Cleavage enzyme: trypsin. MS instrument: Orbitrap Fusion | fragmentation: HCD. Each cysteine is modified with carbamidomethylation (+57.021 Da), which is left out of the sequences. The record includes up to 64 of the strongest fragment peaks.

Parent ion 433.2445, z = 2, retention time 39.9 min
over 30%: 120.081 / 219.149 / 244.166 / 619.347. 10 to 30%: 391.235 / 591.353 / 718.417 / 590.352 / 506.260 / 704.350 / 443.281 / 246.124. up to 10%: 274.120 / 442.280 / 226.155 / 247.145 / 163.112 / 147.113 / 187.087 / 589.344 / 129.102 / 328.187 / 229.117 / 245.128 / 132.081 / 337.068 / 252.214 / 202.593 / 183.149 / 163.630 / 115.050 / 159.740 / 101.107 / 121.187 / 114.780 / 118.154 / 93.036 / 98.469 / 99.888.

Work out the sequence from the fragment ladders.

The neutral mass is 864.474 Da for the 2+ precursor at m/z 433.2445.

y ions in order from the C-terminus, measured from water plus a proton (19.018):
y1 147.113: +128.095 = K
y2 244.166: +97.053 = P
y3 391.235: +147.069 = F
y4 506.260: +115.025 = D
y5 619.347: +113.087 = L/I
y6 718.417: +99.070 = V
How far from the last y ion to MH+? 147.06 = F

Matched to FVLDFPK, 864.475 Da calc. The mass differences alone cannot distinguish L from I.

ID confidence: firm
Assignments: 101.107 imm(K) | 120.081 imm(F) | 129.102 y1-H2O | 147.113 y1 | 219.149 a2 | 226.155 y2-H2O | 229.117 int. LD | 244.166 y2 | 245.128 int. FP | 247.145 b2 | 328.187 int. VLD | 391.235 y3 | 506.260 y4 | 619.347 y5 | 718.417 y6